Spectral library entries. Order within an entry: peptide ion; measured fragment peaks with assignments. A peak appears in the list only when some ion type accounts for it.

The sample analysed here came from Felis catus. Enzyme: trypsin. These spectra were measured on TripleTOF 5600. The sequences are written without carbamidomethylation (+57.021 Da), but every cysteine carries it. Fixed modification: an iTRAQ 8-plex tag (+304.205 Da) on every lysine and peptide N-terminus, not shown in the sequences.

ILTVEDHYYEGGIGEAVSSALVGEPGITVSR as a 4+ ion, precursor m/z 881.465
mz:915.504 ab:999 y9
mz:1681.828 ab:994 b12
mz:729.434 ab:830 y7
mz:1014.562 ab:524 y10
mz:926.476 ab:367 b14++
mz:418.299 ab:331 b1
mz:1567.820 ab:303 b10
mz:898.477 ab:276 y9-NH3
mz:187.070 ab:248 int EG
mz:1372.727 ab:221 y14
mz:462.261 ab:215 y4
mz:975.581 ab:208 b6
mz:719.878 ab:200 b9++
mz:858.467 ab:200 y8
mz:897.976 ab:194 b13++
mz:638.357 ab:180 b8++
mz:1110.563 ab:173 b18-H2O++
mz:1026.496 ab:166 b16++
mz:531.378 ab:153 b2
mz:556.827 ab:153 b7++
mz:1112.627 ab:138 b7
mz:1198.674 ab:118 y12
Estimated probability: 99%

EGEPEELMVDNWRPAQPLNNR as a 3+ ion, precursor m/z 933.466
mz:1365.716 ab:999 y11
mz:620.319 ab:687 b3
mz:909.483 ab:624 y8
mz:1183.067 ab:296 y20++
mz:356.147 ab:280 int EPE
mz:613.341 ab:235 y5
mz:1090.029 ab:227 y18++
mz:596.317 ab:222 y5-NH3
mz:491.280 ab:220 b2
mz:175.122 ab:182 y1
mz:1219.585 ab:182 b8
mz:305.210 ab:174 intact tag
mz:892.447 ab:174 y8-NH3
mz:846.411 ab:167 b5
mz:1174.576 ab:152 y20-NH3++
mz:975.475 ab:152 b6
mz:1348.714 ab:135 y11-NH3
mz:1433.668 ab:131 b10
mz:297.156 ab:121 int PAQ
mz:674.846 ab:121 y11-NH3++
mz:1088.532 ab:121 b7
Estimated probability: 99%

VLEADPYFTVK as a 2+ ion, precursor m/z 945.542
mz:832.483 ab:999 b5
mz:404.277 ab:976 b1
mz:451.316 ab:592 y1
mz:1058.627 ab:467 y6
mz:646.401 ab:340 b3
mz:1486.812 ab:243 y10
mz:717.446 ab:228 b4
mz:1373.737 ab:213 y9
mz:517.373 ab:201 b2
mz:1439.756 ab:143 b10
mz:1244.681 ab:134 y8
mz:1239.680 ab:130 b8
mz:651.439 ab:125 y3
mz:376.285 ab:125 a1
mz:1040.603 ab:107 y6-H2O
mz:1092.608 ab:95 b7
mz:798.491 ab:88 y4
mz:618.406 ab:84 a3
mz:1421.739 ab:74 b10-H2O
mz:489.363 ab:68 a2
mz:1340.691 ab:66 b9
mz:509.239 ab:61 int PYFT
mz:936.548 ab:59 parent-H2O++
Estimated probability: 99%

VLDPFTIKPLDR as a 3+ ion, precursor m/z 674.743
mz:632.387 ab:999 b3
mz:1390.833 ab:764 y9
mz:500.280 ab:639 y4
mz:404.280 ab:554 b1
mz:175.120 ab:312 y1
mz:932.573 ab:248 y5
mz:1146.700 ab:202 y7
mz:305.213 ab:196 intact tag
mz:376.288 ab:114 a1
mz:517.353 ab:113 b2
mz:217.135 ab:96 int PF-CO
mz:1045.649 ab:91 y6
mz:483.253 ab:86 y4-NH3
mz:1293.786 ab:61 y8
mz:245.129 ab:50 int PF
mz:686.919 ab:48 y9-H2O++
mz:914.577 ab:47 y5-H2O
mz:729.446 ab:43 b4
mz:573.852 ab:43 y7++
Estimated probability: 99%

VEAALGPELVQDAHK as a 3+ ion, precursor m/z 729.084
mz:675.398 ab:999 b4
mz:845.504 ab:915 b6
mz:451.317 ab:876 y1
mz:604.361 ab:675 b3
mz:404.278 ab:519 b1
mz:788.471 ab:447 b5
mz:533.316 ab:338 b2
mz:659.414 ab:292 y3
mz:110.073 ab:278 imm H
mz:227.104 ab:266 int PE
mz:588.381 ab:262 y2
mz:902.484 ab:197 y5
mz:884.496 ab:188 y5-H2O
mz:1184.681 ab:181 b9
mz:199.106 ab:160 int PE-CO
mz:340.189 ab:149 int PEL
mz:774.445 ab:138 y4
mz:1071.589 ab:117 b8
mz:155.080 ab:107 int GP
Estimated probability: 99%